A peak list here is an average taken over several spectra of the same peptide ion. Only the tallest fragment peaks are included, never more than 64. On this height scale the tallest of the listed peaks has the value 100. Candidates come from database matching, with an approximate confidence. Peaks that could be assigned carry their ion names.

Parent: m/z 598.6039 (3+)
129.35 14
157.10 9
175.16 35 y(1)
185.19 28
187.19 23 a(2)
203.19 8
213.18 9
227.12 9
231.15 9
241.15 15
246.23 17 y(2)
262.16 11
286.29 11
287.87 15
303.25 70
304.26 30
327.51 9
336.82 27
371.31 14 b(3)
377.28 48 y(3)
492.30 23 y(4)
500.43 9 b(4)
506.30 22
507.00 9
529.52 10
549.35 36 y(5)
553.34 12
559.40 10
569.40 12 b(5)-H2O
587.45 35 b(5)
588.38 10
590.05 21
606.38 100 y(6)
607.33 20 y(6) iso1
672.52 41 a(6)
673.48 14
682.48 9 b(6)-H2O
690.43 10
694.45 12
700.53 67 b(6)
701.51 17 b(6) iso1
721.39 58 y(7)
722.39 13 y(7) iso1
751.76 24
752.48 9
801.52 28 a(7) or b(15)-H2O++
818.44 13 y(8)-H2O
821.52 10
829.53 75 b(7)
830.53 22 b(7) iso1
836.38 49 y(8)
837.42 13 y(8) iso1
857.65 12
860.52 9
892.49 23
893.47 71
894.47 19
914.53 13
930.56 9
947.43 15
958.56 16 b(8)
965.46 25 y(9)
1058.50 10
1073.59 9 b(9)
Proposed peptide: TLRESLEEDDGGDMAR
Probability correct: 99%
Residues the ladder does not order: T1-R3

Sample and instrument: Sample source (organism): Zea mays. Note that fragmentation was by HCD. MS2 resolution: low (0.5 m/z tolerance).